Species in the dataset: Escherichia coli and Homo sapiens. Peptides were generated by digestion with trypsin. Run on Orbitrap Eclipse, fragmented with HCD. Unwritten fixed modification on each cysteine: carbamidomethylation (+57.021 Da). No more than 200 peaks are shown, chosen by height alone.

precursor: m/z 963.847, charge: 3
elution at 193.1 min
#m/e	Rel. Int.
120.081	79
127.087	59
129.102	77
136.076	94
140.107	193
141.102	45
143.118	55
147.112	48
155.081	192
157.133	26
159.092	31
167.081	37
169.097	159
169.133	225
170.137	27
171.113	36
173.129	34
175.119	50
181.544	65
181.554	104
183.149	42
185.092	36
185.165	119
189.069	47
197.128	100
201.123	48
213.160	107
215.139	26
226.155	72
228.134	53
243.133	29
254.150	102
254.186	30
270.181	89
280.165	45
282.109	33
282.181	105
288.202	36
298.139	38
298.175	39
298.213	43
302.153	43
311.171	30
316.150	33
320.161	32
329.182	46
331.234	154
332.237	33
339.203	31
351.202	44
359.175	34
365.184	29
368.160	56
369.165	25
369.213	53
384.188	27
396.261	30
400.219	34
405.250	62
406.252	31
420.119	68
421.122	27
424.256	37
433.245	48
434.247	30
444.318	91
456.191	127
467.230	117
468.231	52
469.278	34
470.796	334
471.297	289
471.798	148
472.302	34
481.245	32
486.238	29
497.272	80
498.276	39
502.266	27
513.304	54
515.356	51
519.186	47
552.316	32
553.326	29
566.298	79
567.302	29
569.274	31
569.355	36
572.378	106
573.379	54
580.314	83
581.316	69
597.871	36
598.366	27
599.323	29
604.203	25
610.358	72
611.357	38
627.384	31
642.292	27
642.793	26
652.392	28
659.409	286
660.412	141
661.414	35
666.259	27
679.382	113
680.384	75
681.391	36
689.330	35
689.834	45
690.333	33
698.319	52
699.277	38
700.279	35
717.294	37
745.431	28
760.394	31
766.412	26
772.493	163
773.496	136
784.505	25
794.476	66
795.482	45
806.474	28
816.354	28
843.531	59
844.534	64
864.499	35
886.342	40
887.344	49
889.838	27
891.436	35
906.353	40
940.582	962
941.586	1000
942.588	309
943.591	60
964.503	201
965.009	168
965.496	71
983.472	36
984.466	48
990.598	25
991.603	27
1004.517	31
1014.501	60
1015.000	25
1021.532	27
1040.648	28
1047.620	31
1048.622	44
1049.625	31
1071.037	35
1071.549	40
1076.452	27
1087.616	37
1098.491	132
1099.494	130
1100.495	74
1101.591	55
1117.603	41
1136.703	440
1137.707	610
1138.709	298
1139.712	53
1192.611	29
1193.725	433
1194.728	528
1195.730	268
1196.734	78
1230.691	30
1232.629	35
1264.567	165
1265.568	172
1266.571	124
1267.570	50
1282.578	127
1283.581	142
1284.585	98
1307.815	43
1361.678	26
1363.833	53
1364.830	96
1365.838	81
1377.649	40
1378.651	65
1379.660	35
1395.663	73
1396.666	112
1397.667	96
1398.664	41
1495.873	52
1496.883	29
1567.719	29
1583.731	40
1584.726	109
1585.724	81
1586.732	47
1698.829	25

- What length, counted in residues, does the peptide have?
  28 residues.

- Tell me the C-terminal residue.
  Lysine, i.e. K.

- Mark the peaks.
  immonium F at 120.081, y1-H2O at 129.102, immonium Y at 136.076, y1 at 147.112, a2 at 185.165, b2 at 213.160, int GIG at 228.134, int GPV at 254.150, b3 at 270.181, int PSI-H2O at 280.165, int PAI at 282.181, int PSI at 298.175, int IMG at 302.153, int VGY at 320.161, int AISG at 329.182, y2 at 331.234, y2 M+1 at 332.237, int GPVP at 351.202, int MGIG at 359.175, int GYF at 368.160, int GYF M+1 at 369.165, int PAIS at 369.213, a4 at 405.250, a4 M+1 at 406.252, int SGCD at 420.119, int SGCD M+1 at 421.122, b4 at 433.245, b4 M+1 at 434.247, y3 at 444.318, int VGYF at 467.230, int VGYF M+1 at 468.231, y9^2 at 470.796, y9^2 M+1 at 471.297, y9^2 M+2 at 471.798, y9^2 M+3 at 472.302, int PSIMG at 486.238, int PAISGA at 497.272, int PAISGA M+1 at 498.276, y4 at 515.356, a5 at 552.316, y5 at 572.378, y5 M+1 at 573.379, b5 at 580.314, int PSIMGI at 599.323, y6 at 659.409, y6 M+1 at 660.412, y6 M+2 at 661.414, b6 at 679.382, b6 M+1 at 680.384, b6 M+2 at 681.391, b7 at 766.412, y7 at 772.493, y7 M+1 at 773.496, y8 at 843.531, y8 M+1 at 844.534, y9 at 940.582, y9 M+1 at 941.586, y9 M+2 at 942.588, y9 M+3 at 943.591, b9 at 983.472, b10 at 1098.491, b10 M+1 at 1099.494, b10 M+2 at 1100.495, y11 at 1136.703, y11 M+1 at 1137.707, y11 M+2 at 1138.709, y11 M+3 at 1139.712, y12 at 1193.725, y12 M+1 at 1194.728, y12 M+2 at 1195.730, y12 M+3 at 1196.734, b12-H2O at 1264.567, b12-H2O M+1 at 1265.568, b12-H2O M+2 at 1266.571, b12-H2O M+3 at 1267.570, b12 at 1282.578, b12 M+1 at 1283.581, b12 M+2 at 1284.585, y14 at 1363.833, b13-H2O at 1377.649, b13-H2O M+1 at 1378.651, b13-H2O M+2 at 1379.660, b13 at 1395.663, b13 M+1 at 1396.666, b13 M+2 at 1397.667, b13 M+3 at 1398.664, b15 at 1583.731

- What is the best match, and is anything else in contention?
  1) IVGYFVSGCDPSIMGIGPVPAISGALK[Propionyl]K	90%

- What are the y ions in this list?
  y1, y2, y3, y4, y5, y6, y7, y8, y9, y11, y12 and y14.

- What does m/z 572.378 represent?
  The peak at m/z 572.378 is y5: the last 5 residues (GALKK), charge 1+.

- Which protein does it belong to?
  3-ketoacyl-CoA thiolase, mitochondrial (ACAA2, P42765, Homo sapiens), residues 279 to 306.

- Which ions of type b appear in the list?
  b2, b3, b4, b5, b6, b7, b9, b10, b12, b13 and b15.